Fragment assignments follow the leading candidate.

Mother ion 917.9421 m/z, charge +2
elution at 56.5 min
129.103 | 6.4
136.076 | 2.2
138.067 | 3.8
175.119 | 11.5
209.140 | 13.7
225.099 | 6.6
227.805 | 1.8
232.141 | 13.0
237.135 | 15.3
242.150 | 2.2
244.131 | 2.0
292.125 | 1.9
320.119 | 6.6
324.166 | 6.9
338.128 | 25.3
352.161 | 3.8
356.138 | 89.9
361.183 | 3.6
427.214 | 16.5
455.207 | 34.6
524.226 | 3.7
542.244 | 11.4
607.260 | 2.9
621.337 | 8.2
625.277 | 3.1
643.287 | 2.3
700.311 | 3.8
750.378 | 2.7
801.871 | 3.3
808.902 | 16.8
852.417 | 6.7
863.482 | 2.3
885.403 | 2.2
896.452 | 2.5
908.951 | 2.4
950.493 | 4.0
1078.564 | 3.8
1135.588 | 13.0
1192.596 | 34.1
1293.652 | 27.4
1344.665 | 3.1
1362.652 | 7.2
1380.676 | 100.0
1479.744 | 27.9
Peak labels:
y14	1380.676
b3	356.138
b4	455.207
y12	1192.596
y15	1479.744
y13	1293.652
b3-H2O	338.128
y16++	808.902
a4	427.214
internal HV	237.135
internal HV-CO	209.140
y2	232.141
y11	1135.588
y1	175.119
b5	542.244
y5	621.337
y14-H2O	1362.652
internal SHV	324.166
y17++	852.417
internal SH	225.099
y8	950.493
y10	1078.564
b7	700.311
b5-H2O	524.226
y3	361.183
b6-H2O	625.277
y6	750.378
b6	643.287
Rank 1: MSHVSTGGGASLEFLEGR
Estimated confidence: 99%
Molecular formula: C77H123N23O27S
Calculated mass: 1833.8679 Da
Mass error: +0.9 ppm
Share of listed intensity explained: 91%
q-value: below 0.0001
Source protein: Phosphoglycerate kinase (pgk, Q1D8J0)

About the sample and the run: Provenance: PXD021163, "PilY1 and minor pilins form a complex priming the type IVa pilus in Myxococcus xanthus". The biological source of the sample is Myxococcus xanthus DK 1622. Protein digestion was performed with trypsin. Which instrument? Q Exactive.